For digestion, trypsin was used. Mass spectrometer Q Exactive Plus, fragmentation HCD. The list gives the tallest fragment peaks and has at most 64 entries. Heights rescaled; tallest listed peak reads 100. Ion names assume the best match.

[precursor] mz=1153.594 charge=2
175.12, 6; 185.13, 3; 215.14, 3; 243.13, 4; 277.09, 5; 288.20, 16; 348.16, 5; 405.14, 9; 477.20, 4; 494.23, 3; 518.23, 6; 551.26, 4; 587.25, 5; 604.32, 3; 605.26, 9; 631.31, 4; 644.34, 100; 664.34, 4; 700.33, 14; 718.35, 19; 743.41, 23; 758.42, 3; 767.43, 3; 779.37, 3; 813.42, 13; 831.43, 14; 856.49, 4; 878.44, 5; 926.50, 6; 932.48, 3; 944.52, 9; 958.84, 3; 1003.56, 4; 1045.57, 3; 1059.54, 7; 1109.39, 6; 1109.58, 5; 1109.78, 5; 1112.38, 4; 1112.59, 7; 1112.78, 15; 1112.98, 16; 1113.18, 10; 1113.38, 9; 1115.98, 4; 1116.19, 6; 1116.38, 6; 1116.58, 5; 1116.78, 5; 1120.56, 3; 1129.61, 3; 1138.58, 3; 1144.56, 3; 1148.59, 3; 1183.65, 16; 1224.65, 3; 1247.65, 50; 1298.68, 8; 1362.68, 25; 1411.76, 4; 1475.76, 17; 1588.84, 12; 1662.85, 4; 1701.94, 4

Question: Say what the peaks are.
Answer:
175.12 y(1) +R
288.20 y(2) +I
644.34 y(6)
743.41 y(7) +V
856.49 y(8) +I
1003.56 y(9) +F
1247.65 y(11) +PM[Oxidation]
1362.68 y(12) +D
1475.76 y(13) +L
1588.84 y(14) +L
1701.94 y(15) +L
348.16 b(3) +SIM[Oxidation]
477.20 b(4) +E
605.26 b(5) +Q
718.35 b(6) +L
831.43 b(7) +L
944.52 b(8) +L
1059.54 b(9) +D
1662.85 b(14)
1183.65 y(11)-CH4SO
1298.68 y(12)-CH4SO
1411.76 y(13)-CH4SO
587.25 b(5)-H2O
700.33 b(6)-H2O
767.43 b(7)-CH4SO
813.42 b(7)-H2O
926.50 b(8)-H2O
1138.58 b(10)-H2O
277.09 internal M[Oxidation]E
405.14 internal M[Oxidation]EQ
518.23 internal IM[Oxidation]EQ
604.32 internal PM[Oxidation]FIV

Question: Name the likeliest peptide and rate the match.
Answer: SIM[Oxidation]EQLLLDPM[Oxidation]FIVPGSDIR 0.99

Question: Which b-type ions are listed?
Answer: b3, b4, b5, b6, b7, b8, b9 and b14.